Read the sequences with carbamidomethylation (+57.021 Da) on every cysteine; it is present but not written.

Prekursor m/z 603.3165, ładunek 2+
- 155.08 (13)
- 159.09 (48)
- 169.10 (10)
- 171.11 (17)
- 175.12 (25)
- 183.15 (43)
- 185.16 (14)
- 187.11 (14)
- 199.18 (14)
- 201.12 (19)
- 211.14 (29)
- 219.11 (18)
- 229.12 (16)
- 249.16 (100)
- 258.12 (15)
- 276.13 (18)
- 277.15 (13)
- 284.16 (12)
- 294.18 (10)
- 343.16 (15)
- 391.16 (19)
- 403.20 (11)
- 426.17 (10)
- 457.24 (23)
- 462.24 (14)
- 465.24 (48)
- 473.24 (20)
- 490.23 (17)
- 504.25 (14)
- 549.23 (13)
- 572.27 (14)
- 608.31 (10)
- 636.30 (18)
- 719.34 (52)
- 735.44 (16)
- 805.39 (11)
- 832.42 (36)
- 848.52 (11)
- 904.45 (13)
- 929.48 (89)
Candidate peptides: {"YIPLFDYFK": "99%"}
Matched intensity: 55%
Cleavages seen: 6 of 8
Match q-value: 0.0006
Observed mass: 1204.618 Da
Peak assignments: 183.15 int IP-CO, 211.14 int IP, 249.16 a2, 277.15 b2, 294.18 y2, 426.17 int FDY, 457.24 y3, 465.24 y7 2+, 473.24 int PLFD, 572.27 y4, 636.30 int PLFDY, 719.34 y5, 832.42 y6, 929.48 y7

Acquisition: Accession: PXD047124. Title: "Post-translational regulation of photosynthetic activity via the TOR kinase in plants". The analysed material came from Nicotiana benthamiana. Sample details: material: leaf; treatment: biotin labelling; time: 2 h; extract: streptavidin enrichment of biotinylated proteins. Digestion: trypsin. The instrument in this experiment was Q Exactive; ions were fragmented by HCD.